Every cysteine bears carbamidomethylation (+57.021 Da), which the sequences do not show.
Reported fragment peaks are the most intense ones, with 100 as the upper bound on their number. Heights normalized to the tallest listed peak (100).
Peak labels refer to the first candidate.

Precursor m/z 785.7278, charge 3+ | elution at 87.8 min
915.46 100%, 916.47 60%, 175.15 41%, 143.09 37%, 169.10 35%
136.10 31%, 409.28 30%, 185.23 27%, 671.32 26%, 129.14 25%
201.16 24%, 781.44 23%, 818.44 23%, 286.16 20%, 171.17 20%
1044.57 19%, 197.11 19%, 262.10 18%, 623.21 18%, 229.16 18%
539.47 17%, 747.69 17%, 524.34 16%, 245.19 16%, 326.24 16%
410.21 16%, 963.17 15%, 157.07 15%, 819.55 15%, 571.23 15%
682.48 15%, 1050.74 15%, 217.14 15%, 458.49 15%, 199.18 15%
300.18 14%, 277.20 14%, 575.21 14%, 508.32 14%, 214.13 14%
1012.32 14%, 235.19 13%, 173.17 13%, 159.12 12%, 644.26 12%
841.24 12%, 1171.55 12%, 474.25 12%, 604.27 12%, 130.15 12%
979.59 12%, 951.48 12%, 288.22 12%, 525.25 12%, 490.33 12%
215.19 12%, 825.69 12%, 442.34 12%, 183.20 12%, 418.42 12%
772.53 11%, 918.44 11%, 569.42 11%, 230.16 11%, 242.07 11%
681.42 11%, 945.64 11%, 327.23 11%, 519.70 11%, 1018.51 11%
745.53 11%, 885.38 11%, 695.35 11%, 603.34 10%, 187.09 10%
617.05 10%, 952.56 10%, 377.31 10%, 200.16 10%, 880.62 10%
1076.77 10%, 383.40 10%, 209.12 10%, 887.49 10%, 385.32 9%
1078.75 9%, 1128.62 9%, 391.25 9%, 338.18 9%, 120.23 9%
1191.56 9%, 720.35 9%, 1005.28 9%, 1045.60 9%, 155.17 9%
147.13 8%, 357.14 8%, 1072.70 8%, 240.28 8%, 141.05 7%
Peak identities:
imm. F 120.23
imm. Y 136.10
a2 143.09
b2 171.17
y1 175.15
y2 338.18
y3-H2O 391.25
y3 409.28
y4 524.34
y5 671.32
y6 818.44
y6 isotope 819.55
y7 915.46
y8 1044.57
y8 isotope 1045.60
b10 1050.74
y9 1191.56
Proposed peptides:
- GLPVEKDLVVNM[+15.9949]EPFFDAYR (high)
Modifications: oxidation on M12; Formula: C108H163N25O32S; Bond coverage: 11 of 19; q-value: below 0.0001; From protein: succinate dehydrogenase (sdhB, I7G4J1); Residues: 122-141; Protein's organism: Mycolicibacterium smegmatis; Observed mass: 2354.162 Da; Stretches of unproven order: G1-L2, P3-V10

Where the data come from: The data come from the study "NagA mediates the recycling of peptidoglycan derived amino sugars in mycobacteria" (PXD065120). Sampled organism(s): Mycolicibacterium smegmatis. Conditions of this sample: material: whole cells; medium: Middlebrook 7H9; time: mid-exponential phase (OD600 0.8); genotype: wild type. Cleavage enzyme: trypsin. Data were collected on Orbitrap Fusion. Fragment masses are of low resolution, good to about 0.5 m/z.